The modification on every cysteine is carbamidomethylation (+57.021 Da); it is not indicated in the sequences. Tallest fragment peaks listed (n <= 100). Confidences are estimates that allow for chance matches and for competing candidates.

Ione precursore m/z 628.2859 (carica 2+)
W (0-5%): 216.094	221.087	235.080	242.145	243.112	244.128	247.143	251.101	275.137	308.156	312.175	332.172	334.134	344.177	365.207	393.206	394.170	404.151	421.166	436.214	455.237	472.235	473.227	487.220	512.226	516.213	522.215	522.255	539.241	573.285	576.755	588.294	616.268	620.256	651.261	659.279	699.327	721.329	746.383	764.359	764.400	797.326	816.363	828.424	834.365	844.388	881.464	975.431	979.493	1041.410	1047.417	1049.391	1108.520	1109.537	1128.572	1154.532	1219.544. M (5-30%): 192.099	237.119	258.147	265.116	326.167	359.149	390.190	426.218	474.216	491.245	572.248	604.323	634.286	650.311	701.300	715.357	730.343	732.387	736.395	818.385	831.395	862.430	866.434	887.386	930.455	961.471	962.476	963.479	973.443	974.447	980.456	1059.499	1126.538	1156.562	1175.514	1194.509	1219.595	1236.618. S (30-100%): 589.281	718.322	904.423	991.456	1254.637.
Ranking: {"TYSSVEYNHR": "99%"}
Mods: none; Error: -4.5 ppm; Precursor neutral mass: 1254.557 Da
Peak annotations:
991.456 → y8+
718.322 → y5+
589.281 → y4+
904.423 → y7+
237.119 → a2+
426.218 → y3+
265.116 → b2+
701.300 → y5-NH3+
572.248 → y4-NH3+
887.386 → y7-NH3+
973.443 → y8-H2O+
334.134 → b3-H2O+
487.220 → y8-H2O++
421.166 → b4-H2O+
312.175 → y2+

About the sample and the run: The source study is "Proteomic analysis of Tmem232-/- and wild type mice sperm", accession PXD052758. The sample originates from Mus musculus. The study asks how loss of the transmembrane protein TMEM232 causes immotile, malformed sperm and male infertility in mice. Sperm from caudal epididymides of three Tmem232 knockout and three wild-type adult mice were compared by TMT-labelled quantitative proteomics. Experimental condition: material: sperm from caudal epididymis; time: 8 weeks old; multiplexed genotypes: Tmem232 knockout and wild type. Digestion of the proteins employed trypsin. MS/MS acquired on timsTOF Pro. Fragments with a clear isotope pattern were recalculated as singly charged ions.